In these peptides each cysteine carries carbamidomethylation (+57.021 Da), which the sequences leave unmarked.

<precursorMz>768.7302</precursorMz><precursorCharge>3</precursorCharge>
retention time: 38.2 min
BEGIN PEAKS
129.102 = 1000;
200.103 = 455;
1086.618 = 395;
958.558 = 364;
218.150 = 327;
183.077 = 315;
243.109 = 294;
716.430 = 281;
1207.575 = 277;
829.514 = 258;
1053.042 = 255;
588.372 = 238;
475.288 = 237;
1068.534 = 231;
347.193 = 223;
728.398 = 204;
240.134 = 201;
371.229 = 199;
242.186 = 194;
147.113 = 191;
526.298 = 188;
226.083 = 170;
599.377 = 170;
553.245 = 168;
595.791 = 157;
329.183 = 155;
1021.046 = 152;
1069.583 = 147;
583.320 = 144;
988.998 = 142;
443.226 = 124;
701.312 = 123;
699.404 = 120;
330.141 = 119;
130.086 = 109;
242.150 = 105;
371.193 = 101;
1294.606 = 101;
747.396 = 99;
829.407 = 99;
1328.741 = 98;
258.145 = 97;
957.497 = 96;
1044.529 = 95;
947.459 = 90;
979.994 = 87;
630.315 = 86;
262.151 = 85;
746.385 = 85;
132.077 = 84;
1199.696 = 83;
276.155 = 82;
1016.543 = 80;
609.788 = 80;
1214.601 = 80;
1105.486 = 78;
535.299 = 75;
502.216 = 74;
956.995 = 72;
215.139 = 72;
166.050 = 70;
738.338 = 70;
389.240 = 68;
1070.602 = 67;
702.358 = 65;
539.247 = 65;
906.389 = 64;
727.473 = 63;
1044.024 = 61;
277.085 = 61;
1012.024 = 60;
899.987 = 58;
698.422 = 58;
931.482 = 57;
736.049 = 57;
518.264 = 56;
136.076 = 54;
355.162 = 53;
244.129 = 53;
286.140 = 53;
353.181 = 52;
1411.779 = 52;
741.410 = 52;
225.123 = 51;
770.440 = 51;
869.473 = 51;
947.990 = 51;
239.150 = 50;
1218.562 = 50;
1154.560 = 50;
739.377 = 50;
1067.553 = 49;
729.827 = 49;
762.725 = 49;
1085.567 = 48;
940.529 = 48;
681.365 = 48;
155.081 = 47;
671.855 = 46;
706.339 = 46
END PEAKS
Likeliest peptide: AQKDEEKM(+15.99)EIQEIQLKEAK (very high)
Modifications: oxidation on M8
Precursor error: +0.4 ppm
Bond coverage: 16 of 18
Neutral mass: 2303.169 Da
Peak identities: 129.102 is y1-H2O, 200.103 is b2, 1086.618 is y9, 958.558 is y8, 218.150 is y2, 183.077 is b2-NH3, 716.430 is y6, 829.514 is y7, 1053.042 is y17++, 588.372 is y5, 475.288 is y4, 347.193 is y3, 240.134 is int(EK-H2O), 371.229 is int(LKE), 242.186 is int(LK), 147.113 is y1, 553.245 is b9++, 329.183 is y3-H2O, 1021.046 is y17-CH4SO++, 1069.583 is y9-NH3, 988.998 is y16++, 443.226 is b4, 701.312 is b6, 699.404 is y6-NH3, 130.086 is y1-NH3, 242.150 is int(IQ), 371.193 is int(EIQ), 747.396 is precursor-CH4SO+++, 829.407 is b7, 1328.741 is y11, 258.145 is int(EK), 957.497 is y16-CH4SO++ M+1, 1044.529 is y17-NH3++, 979.994 is y16-H2O++, 1199.696 is y10, 609.788 is b10++, 1105.486 is b9, 535.299 is y9-NH3++, 502.216 is int(KDEE), 956.995 is y16-CH4SO++, 738.338 is b12++, 1044.024 is b17++, 277.085 is int(M(+15.99)E), 698.422 is y6-H2O, 931.482 is y15++, 518.264 is int(KM(+15.99)EI), 244.129 is int(KD), 353.181 is int(EIQ-H2O), 1411.779 is y12-CH4SO, 1218.562 is b10, 729.827 is b12-NH3++, 762.725 is precursor-H2O+++

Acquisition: Derived from Homo sapiens. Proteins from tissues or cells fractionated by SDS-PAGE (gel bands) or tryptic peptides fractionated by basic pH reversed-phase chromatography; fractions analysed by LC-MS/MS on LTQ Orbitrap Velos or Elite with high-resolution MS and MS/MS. Experimental condition: clinical group: histologically normal; time: fetal; material: gut; extract: basic reversed-phase peptide fractionation; method: basic reversed-phase fractionation, LTQ Orbitrap Elite; fraction: 19. The protease used was trypsin. MS/MS fragmentation: HCD.